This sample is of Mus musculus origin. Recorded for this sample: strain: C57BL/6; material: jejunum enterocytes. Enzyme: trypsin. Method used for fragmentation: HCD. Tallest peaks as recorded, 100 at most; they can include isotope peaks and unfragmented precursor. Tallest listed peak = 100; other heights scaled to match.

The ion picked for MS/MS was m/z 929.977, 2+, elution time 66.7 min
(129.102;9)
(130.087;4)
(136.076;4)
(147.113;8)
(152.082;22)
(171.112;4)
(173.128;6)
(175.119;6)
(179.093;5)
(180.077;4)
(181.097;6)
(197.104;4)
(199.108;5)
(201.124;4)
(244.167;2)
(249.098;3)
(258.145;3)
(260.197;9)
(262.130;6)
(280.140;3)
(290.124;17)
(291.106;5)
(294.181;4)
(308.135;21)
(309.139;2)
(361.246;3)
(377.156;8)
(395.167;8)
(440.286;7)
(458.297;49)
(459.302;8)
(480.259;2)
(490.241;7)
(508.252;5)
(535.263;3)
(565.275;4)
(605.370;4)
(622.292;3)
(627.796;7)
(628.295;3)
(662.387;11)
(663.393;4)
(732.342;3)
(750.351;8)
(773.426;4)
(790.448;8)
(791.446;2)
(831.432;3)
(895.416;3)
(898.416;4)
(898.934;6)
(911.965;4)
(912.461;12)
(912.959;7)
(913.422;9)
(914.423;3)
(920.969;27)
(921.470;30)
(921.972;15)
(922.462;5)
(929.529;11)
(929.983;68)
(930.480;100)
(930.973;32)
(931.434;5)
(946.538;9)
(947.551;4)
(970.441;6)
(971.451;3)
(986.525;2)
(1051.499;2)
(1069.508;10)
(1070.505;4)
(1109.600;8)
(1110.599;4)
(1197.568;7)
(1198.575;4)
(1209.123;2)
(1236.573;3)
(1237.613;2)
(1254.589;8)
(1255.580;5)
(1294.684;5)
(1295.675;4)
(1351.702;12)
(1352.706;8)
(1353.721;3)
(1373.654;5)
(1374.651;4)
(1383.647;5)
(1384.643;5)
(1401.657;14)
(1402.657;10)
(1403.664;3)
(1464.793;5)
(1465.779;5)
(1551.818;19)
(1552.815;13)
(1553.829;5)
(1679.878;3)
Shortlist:
* (+42.01)-HQSLGGQYGVQGFPTIK 0.70
Precursor neutral mass: 1857.939 Da
Peak labels:
129.102 y1-H2O
130.087 y1-NH3
136.076 imm Y
147.113 y1
152.082 a1
171.112 internal LG
173.128 internal SL-CO
180.077 b1
181.097 internal PT-H2O
199.108 internal PT
201.124 internal SL
258.145 internal SLG
260.197 y2
280.140 a2
290.124 b2-H2O
291.106 b2-NH3
308.135 b2
309.139 b2+i
361.246 y3
377.156 b3-H2O
395.167 b3
440.286 y4-H2O
458.297 y4
459.302 y4+i
480.259 a4
490.241 b4-H2O
508.252 b4
535.263 b10²⁺
565.275 b5
605.370 y5
622.292 b6
627.796 b12²⁺
628.295 b12²⁺+i
662.387 y6
663.393 y6+i
732.342 b7-H2O
750.351 b7
773.426 y7-NH3
790.448 y7
791.446 y7+i
831.432 y16-H2O²⁺
895.416 b8-H2O
913.422 b8
914.423 b8+i
920.969 p-H2O²⁺
921.470 p-H2O²⁺+i
921.972 p-H2O²⁺+2i
929.983 p²⁺
930.480 p²⁺+i
946.538 y9
970.441 b9
971.451 b9+i
1051.499 b10-H2O
1069.508 b10
1070.505 b10+i
1109.600 y10
1110.599 y10+i
1197.568 b11
1198.575 b11+i
1236.573 b12-H2O
1254.589 b12
1294.684 y12
1351.702 y13
1352.706 y13+i
1353.721 y13+2i
1373.654 a13
1374.651 a13+i
1383.647 b13-H2O
1384.643 b13-H2O+i
1401.657 b13
1402.657 b13+i
1403.664 b13+2i
1464.793 y14
1551.818 y15
1552.815 y15+i
1553.829 y15+2i
1679.878 y16